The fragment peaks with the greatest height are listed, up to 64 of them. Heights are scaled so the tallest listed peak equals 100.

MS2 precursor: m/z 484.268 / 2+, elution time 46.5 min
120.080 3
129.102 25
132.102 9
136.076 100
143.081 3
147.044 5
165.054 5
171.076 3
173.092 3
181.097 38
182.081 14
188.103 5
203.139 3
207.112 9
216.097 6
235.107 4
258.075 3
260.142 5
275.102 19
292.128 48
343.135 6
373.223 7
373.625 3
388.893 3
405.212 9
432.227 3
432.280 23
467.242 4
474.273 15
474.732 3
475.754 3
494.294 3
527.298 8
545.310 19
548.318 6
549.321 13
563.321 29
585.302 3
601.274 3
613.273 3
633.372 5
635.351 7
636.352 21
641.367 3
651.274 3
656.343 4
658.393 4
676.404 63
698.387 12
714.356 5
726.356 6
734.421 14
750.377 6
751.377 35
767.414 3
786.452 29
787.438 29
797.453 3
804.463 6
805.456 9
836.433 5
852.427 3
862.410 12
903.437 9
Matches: {"YQLMKTAL": "99%"}
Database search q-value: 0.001 | Measured neutral mass: 966.521 Da
Identified fragments:
y1 132.102
y2 203.139
y4 432.280
y5 563.321
y6 676.404
y7 804.463
b2 292.128
b3 405.212
b7 836.433
y5-H2O 545.310
y6-H2O 658.393
y7-H2O 786.452
y7-NH3 787.438
b2-NH3 275.102
precursor-NH3^2 475.754
internal TA 173.092
internal MK 260.142
internal LMK 373.223
internal MKTA 432.227
internal LMKT 474.273
imm. Y 136.076

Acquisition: Organism of origin: Homo sapiens. The sample: strain: C8166; material: T cell line cells; treatment: HIV-1 IIIB infection; extract: HLA class I-bound peptides (W6/32 immunoprecipitation). The peptides were analyzed without enzymatic digestion. These spectra were measured on Orbitrap Fusion Lumos.